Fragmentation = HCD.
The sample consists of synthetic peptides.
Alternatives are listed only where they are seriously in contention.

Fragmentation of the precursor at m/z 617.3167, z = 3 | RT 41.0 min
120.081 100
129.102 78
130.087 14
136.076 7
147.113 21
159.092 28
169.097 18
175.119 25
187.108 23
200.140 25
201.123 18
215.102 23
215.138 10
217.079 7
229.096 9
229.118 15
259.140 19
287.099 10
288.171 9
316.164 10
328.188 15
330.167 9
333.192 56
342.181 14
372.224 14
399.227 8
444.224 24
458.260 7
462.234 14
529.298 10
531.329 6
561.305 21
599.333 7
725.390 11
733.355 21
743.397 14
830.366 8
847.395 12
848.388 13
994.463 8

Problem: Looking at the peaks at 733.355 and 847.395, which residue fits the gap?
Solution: The residue mass of asparagine (N) is 114.043, which matches the gap of 114.040.

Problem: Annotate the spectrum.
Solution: 120.081: imm(F); 129.102: y1-H2O; 130.087: y1-NH3; 147.113: y1; 159.092: imm(W); 187.108: a2; 200.140: internal-AK; 201.123: internal-DI-CO; 215.102: b2; 229.118: internal-DI; 287.099: internal-NGD; 316.164: y2-NH3; 328.188: b3; 330.167: internal-SEI; 333.192: y2; 399.227: b4; 444.224: y3-H2O; 458.260: internal-KSEI; 462.234: y3; 561.305: y4; 725.390: b7-H2O; 733.355: y6; 743.397: b7; 830.366: y7-NH3; 847.395: y7; 994.463: y8

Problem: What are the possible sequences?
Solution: VDIAKSEIFNGDVEWK
Estimated confidence: almost certain
Competing matches: none found

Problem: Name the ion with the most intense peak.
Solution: Peak m/z 120.081 -> imm(F): the immonium ion of phenylalanine.